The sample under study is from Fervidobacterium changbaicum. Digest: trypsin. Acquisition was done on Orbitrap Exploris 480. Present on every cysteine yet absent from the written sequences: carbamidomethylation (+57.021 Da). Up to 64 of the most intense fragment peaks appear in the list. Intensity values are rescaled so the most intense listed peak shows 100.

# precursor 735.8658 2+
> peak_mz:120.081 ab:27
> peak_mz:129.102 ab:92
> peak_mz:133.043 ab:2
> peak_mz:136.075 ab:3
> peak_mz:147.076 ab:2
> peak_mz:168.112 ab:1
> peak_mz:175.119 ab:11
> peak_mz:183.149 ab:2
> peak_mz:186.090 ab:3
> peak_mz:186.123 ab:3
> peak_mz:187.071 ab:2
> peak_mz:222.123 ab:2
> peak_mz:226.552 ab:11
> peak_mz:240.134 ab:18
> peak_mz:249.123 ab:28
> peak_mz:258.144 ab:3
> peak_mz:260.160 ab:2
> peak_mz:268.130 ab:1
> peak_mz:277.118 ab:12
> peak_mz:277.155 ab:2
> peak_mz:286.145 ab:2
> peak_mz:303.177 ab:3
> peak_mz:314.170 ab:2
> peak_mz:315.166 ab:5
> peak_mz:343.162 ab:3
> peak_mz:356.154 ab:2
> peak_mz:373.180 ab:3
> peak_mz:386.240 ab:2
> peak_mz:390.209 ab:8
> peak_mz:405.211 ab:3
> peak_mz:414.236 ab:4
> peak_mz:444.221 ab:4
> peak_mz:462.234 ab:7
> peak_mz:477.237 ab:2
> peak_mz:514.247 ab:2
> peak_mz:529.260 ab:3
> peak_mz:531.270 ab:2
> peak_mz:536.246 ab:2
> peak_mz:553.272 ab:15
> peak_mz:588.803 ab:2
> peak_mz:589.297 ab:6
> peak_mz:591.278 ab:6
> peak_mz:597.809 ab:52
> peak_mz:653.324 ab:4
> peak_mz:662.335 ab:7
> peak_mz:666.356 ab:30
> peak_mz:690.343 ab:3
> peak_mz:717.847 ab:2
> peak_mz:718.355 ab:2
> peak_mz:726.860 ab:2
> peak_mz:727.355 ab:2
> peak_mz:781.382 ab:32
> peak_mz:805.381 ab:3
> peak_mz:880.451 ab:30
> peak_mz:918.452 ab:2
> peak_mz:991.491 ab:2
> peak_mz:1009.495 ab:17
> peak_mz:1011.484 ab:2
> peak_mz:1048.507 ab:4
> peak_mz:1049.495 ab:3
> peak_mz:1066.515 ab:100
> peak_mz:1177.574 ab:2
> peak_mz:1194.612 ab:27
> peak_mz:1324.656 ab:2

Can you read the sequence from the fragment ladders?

A precursor at m/z 735.8658 with charge 2+ means a neutral mass of 1469.717 Da.

From the C-terminus, the y series, with water plus one proton (19.018) as its origin:
y1 175.119: +156.101 = R
y2 303.177: +128.058 = Q
y3 390.209: +87.032 = S
y4 553.272: +163.063 = Y
y5 666.356: +113.084 = L/I
y6 781.382: +115.026 = D
y7 880.451: +99.069 = V
y8 1009.495: +129.044 = E
y9 1066.515: +57.020 = G
y10 1194.612: +128.097 = K
From the end of the y ladder to the whole peptide (MH+): 276.11 = possibly E + F

The b series goes from the N-terminus, and its starting value is a proton (1.007):
b2 277.118: +276.111 = possibly E + F
b3 405.211: +128.093 = K
b4 462.234: +57.023 = G
b5 591.278: +129.044 = E
b6 690.343: +99.065 = V
b8 918.452: +228.109 = possibly D + L/I, or E + V, or M + P

So far the sequence reads <276.111>KGEVDLYSQR, with masses in place of the unread parts. L stands for leucine or isoleucine, which have the same mass.

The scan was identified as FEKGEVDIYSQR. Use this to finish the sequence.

Gap 276.111 -> FE (276.111)
Total: 1469.715 Da calculated, 1469.717 Da from the precursor.

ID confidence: 0.99
Fragment matches:
175.119 y1 +R
303.177 y2 +Q
390.209 y3 +S
553.272 y4 +Y
666.356 y5 +I
781.382 y6 +D
880.451 y7 +V
1009.495 y8 +E
1066.515 y9 +G
1194.612 y10 +K
597.809 y10(2+)
662.335 y11(2+) +E
277.118 b2 +FE
405.211 b3 +K
462.234 b4 +G
591.278 b5 +E
690.343 b6 +V
918.452 b8 +DI
373.180 y3-NH3
536.246 y4-NH3
991.491 y8-H2O
1048.507 y9-H2O
1049.495 y9-NH3
1177.574 y10-NH3
588.803 y10-H2O(2+)
589.297 y10-NH3(2+)
653.324 y11-H2O(2+)
444.221 b4-H2O
249.123 a2
726.860 prec-H2O(2+)
727.355 prec-NH3(2+)
186.123 internal KG
187.071 internal GE
240.134 internal EK-H2O
258.144 internal EK
277.155 internal IY
315.166 internal EKG
414.236 internal KGEV
120.081 imm F
136.075 imm Y